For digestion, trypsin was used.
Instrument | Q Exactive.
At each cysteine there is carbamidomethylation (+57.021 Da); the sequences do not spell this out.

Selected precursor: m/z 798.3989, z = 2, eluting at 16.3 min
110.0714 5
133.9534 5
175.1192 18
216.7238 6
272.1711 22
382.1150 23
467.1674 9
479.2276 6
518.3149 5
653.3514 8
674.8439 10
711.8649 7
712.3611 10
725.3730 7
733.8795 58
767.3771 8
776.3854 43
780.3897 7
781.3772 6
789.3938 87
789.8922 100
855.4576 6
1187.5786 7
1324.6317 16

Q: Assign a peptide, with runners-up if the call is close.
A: ETPQRETTPFHPR
Match probability: 99%

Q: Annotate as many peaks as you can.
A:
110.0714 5 imm(H)
133.9534 5 unknown
175.1192 18 y1
216.7238 6 unknown
272.1711 22 y2
382.1150 23 unknown
467.1674 9 unknown
479.2276 6 unknown
518.3149 5 unknown
653.3514 8 y5
674.8439 10 y11-NH3++
711.8649 7 unknown
712.3611 10 unknown
725.3730 7 y12-NH3++
733.8795 58 y12++
767.3771 8 unknown
776.3854 43 unknown
780.3897 7 unknown
781.3772 6 unknown
789.3938 87 precursor-H2O++
789.8922 100 precursor-NH3++
855.4576 6 y7
1187.5786 7 b10
1324.6317 16 b11

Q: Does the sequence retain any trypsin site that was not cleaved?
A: 1, located after R5.